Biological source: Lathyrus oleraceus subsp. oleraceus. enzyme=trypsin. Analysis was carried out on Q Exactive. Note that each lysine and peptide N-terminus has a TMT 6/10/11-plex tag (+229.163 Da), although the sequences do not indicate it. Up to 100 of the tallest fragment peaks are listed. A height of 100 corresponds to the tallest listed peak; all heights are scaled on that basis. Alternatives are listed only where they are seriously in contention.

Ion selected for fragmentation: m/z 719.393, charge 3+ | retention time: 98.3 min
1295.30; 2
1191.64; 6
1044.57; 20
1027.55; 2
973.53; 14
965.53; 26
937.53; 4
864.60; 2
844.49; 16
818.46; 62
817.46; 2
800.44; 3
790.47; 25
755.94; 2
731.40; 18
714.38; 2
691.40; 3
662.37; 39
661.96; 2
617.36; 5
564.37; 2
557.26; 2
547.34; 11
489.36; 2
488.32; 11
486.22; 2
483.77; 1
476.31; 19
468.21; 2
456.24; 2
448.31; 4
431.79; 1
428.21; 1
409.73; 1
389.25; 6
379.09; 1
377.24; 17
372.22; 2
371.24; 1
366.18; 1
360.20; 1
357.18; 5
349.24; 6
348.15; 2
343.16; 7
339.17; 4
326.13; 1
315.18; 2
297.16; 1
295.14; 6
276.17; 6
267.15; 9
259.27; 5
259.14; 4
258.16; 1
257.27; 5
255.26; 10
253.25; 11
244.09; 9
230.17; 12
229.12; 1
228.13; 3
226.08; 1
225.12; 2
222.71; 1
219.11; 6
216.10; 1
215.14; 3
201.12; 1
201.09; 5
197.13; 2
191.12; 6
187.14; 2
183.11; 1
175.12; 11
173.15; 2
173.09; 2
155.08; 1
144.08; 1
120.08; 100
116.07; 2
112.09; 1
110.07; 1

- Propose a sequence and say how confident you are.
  {"FVADGVFFAELNEVLTR": "confident"}

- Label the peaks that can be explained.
  112.09: Imm-R-NH3
120.08: Imm-F
173.09: internal-AE-CO
175.12: y1
187.14: internal-LT-CO
191.12: internal-FA-CO
197.13: internal-LT-H2O
201.09: internal-AE
201.12: internal-EV-CO
215.14: internal-LT
216.10: internal-NE-CO
219.11: internal-FA
226.08: internal-NE-H2O
228.13: internal-LN
229.12: internal-EV
230.17: tag ion
244.09: internal-NE
258.16: y2-H2O
259.14: y2-NH3
267.15: internal-FF-CO
276.17: y2
295.14: internal-FF
339.17: internal-ELN-H2O
343.16: internal-NEV
348.15: internal-FAE
349.24: a1
357.18: internal-ELN
366.18: internal-FFA
371.24: y3-H2O
372.22: y3-NH3
377.24: b1
389.25: y3
428.21: internal-AELN
448.31: a2
456.24: internal-LNEV
476.31: b2
486.22: internal-ELNE
488.32: y4
547.34: b3
617.36: y5
662.37: b4
714.38: y6-NH3
731.40: y6
790.47: a6
800.44: b6-H2O
818.46: b6
844.49: y7
937.53: a7
965.53: b7
973.53: y8
1027.55: y9-NH3
1044.57: y9
1191.64: y10

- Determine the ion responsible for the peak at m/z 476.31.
  m/z 476.31 represents b2, namely the first 2 residues (FV), charge 1+.